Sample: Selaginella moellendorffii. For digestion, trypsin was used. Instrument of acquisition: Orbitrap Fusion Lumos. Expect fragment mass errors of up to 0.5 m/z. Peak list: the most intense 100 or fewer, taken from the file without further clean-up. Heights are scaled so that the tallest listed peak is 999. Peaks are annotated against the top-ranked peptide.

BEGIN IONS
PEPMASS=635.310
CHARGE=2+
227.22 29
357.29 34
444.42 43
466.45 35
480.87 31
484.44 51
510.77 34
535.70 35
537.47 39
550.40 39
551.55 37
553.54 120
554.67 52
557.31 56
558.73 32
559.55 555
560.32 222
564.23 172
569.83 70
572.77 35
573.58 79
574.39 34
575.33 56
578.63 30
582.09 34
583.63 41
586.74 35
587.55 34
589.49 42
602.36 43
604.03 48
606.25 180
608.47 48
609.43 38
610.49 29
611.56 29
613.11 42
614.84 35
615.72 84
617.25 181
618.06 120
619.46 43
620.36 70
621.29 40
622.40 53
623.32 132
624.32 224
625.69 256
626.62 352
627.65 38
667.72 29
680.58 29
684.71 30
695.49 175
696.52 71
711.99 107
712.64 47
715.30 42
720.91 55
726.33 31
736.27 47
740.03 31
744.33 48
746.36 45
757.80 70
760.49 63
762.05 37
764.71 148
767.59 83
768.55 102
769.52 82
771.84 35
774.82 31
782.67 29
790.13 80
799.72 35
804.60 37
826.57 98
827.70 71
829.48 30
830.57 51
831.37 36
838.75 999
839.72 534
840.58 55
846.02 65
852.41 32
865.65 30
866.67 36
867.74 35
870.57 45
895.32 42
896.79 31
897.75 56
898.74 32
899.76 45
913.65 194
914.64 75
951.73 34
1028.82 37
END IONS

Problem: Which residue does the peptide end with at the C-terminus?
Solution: That is lysine (K).

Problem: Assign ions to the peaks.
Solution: {"357.29": "b4", "444.42": "b5", "466.45": "y4", "537.47": "y5", "557.31": "b6-H2O", "575.33": "b6", "624.32": "y6", "626.62": "precursor-H2O++", "695.49": "y7", "696.52": "y7 M+1", "804.60": "b9", "826.57": "y8", "913.65": "y9", "914.64": "y9 M+1"}

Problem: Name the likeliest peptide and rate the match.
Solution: LGDASMASAFTAK, probability 99%

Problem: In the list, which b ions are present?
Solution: b4, b5, b6 and b9.

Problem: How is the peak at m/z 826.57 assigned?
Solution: m/z 826.57 represents y8, namely the last 8 residues (MASAFTAK), charge 1+.